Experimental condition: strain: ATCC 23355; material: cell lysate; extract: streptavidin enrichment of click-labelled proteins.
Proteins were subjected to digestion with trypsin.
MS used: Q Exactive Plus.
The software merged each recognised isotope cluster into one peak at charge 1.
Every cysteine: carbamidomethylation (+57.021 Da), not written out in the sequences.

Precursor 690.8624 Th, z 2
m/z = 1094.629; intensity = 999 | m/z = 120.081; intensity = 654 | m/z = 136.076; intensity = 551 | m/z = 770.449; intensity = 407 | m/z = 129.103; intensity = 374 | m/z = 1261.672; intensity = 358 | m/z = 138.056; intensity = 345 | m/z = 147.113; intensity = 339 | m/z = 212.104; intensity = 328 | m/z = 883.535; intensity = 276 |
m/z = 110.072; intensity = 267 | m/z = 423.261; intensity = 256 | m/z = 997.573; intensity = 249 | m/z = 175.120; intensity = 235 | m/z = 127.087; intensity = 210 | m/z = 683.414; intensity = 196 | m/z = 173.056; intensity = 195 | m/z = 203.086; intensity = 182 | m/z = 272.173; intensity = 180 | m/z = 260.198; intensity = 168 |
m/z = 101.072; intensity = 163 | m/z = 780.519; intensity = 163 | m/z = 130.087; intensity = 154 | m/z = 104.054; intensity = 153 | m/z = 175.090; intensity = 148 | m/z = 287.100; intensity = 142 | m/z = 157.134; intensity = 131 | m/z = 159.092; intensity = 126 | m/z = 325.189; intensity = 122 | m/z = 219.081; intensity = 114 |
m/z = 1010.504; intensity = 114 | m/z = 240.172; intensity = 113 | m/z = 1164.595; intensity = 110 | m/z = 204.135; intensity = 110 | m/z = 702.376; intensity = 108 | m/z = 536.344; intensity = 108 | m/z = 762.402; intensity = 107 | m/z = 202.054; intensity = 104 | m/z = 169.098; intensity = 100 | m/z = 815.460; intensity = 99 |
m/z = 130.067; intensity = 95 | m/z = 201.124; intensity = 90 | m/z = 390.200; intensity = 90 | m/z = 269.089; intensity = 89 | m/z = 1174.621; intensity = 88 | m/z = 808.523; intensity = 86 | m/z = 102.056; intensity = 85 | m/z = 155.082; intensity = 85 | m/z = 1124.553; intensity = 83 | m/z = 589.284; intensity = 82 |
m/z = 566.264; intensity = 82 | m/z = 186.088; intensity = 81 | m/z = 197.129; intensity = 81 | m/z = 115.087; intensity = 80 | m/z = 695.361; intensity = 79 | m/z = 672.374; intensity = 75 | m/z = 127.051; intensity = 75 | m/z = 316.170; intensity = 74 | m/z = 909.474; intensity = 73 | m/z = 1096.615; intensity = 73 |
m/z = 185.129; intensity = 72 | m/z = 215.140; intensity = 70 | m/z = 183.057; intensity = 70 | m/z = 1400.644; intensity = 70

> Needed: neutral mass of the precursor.
By the relation M = (m/z − 1.00728) × 2, M is 1379.710 Da.

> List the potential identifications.
DGNPNLSFIYLK
Posterior probability: 99%

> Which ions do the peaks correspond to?
147.11: y1
260.20: y2
423.26: y3
536.34: y4
683.41: y5
770.45: y6
883.54: y7
997.57: y8
1094.63: y9
173.06: b2
287.10: b3
129.10: y1-H2O
130.09: y1-NH3
269.09: b3-H2O
201.12: LS internal
212.10: NP internal
325.19: PNL internal
672.37: PNLSFI internal
120.08: imm F
136.08: imm Y

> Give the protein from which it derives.
Gluconokinase (DN595_23975, A0AB37VBD2), residues 100 to 111 (other genes whose proteins hold it: 4).

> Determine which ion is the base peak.
m/z 1094.629 represents y9, namely the last 9 residues (PNLSFIYLK), charge 1+.